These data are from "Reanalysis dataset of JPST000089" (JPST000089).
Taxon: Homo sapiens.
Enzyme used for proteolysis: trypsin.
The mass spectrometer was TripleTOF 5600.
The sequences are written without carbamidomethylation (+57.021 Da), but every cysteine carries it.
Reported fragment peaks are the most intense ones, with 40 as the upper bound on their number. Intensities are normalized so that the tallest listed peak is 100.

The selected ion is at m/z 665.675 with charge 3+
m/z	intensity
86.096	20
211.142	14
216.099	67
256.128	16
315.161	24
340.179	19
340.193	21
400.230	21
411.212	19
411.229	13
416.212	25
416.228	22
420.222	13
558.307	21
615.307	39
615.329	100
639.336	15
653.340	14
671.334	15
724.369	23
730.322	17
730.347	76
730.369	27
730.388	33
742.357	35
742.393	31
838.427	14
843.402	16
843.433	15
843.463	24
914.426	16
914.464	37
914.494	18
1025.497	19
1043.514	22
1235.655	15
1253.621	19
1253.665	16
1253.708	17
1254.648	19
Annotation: 400.230 is y4; 558.307 is y6 +GT; 615.329 is y7 +G; 730.347 is y8 +D; 843.433 is y9 +L; 914.464 is y10 +A; 1043.514 is y11 +E; 1253.665 is y13 +PL; 216.099 is b2 +SQ; 315.161 is b3 +V; 416.212 is b4 +T; 671.334 is b7 +PSA; 1025.497 is y11-H2O; 1235.655 is y13-H2O; 724.369 is b8-H2O; 256.128 is int. PSA; 639.336 is int. PLEALD; 86.096 is imm(L/I)
Matches:
1) SQVTPSAAPLEALDGGTGPAR (99%)
PTMs: none
Formula: C84H139N25O31
Explained intensity: 54%
Backbone bonds with an ion: 12 of 20
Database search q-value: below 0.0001
Observed mass: 1994.003 Da